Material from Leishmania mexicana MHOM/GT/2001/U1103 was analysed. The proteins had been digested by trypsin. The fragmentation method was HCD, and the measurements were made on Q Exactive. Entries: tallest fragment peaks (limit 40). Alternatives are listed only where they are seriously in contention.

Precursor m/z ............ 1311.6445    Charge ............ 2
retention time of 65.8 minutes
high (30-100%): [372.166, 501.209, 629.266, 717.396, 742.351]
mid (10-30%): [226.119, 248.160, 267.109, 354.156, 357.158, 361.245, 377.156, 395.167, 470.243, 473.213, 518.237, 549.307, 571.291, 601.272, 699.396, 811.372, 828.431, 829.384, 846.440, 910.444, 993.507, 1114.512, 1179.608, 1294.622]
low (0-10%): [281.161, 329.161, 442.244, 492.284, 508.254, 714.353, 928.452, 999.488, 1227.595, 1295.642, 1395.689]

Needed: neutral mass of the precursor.
Mass (neutral) 2621.274 Da, computed as (m/z − 1.00728) × 2.

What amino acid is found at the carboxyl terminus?
It is lysine (K).

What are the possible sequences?
1) AYHEQLSVADITN(+0.98)SVFEPAGMLTK - very high, 98%

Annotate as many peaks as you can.
- 717.40: y7
- 372.17: b3
- 501.21: b4
- 629.27: b5
- 742.35: b6
- 354.16: b3-H2O
- 1179.61: y11
- 549.31: y5
- 226.12: internal PAG
- 267.11: internal HE
- 910.44: b8-H2O
- 811.37: b7-H2O
- 1114.51: b10
- 357.16: internal PAGM
- 829.38: b7
- 470.24: internal PAGML
- 395.17: internal HEQ
- 248.16: y2
- 993.51: y9
- 361.25: y3
- 1294.62: y12
- 377.16: internal HEQ-H2O
- 846.44: y8
- 828.43: y8-H2O
- 473.21: a4
- 601.27: a5
- 571.29: internal PAGMLT
- 999.49: b9
- 1395.69: y13
- 928.45: b8
- 508.25: internal HEQL
- 492.28: y4
- 714.35: a6
- 1227.60: b11